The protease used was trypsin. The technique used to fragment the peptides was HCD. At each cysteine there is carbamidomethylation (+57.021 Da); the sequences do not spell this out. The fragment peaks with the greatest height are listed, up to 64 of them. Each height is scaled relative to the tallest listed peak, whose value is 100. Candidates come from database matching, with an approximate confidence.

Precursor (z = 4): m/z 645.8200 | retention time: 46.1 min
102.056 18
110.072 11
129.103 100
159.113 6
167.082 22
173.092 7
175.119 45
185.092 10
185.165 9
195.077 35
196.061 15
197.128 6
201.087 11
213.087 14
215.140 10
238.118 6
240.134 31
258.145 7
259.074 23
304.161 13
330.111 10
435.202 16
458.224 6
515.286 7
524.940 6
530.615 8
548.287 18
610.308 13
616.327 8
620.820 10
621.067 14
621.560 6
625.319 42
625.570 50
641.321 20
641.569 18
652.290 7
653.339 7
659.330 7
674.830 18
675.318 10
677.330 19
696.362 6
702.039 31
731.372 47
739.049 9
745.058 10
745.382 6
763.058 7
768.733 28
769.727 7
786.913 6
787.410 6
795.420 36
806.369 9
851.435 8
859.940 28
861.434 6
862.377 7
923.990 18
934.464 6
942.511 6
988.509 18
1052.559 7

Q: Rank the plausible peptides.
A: EM[+15.9949]AEKEKEKIEREKEELMER 0.99

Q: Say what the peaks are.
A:
- y11^2, 731.372
- y1, 175.119
- y12^2, 795.420
- y16^3, 702.039
- int(EK-H2O), 240.134
- y18^3, 768.733
- y13^2, 859.940
- b2-H2O, 259.074
- p-H2O^4, 641.321
- y5, 677.330
- y14^2, 923.990
- y10^2, 674.830
- a1, 102.056
- p-NH3^4, 641.569
- y4, 548.287
- y15^2, 988.509
- y3, 435.202
- b2-CH4SO, 213.087
- y9^2, 610.308
- y2, 304.161
- int(AE), 201.087
- y17^3, 745.058
- b3-H2O, 330.111
- y6, 806.369
- y12^3, 530.615
- y14^3, 616.327
- y13-NH3^2, 851.435
- y16^2, 1052.559
- int(EK), 258.145
- int(EKEK), 515.286
- int(AE-CO), 173.092
- y12-NH3^2+i, 787.410
- int(AEKE), 458.224
- y7, 934.464
- y12-NH3^2, 786.913

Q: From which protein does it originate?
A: Moesin (MSN, P26038), residues 331 to 350.

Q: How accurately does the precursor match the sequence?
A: Calculated m/z 645.8216 implies an error of -2.4 ppm.

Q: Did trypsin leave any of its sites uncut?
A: The peptide has 5, after K5, K7, K9, R12 and K14.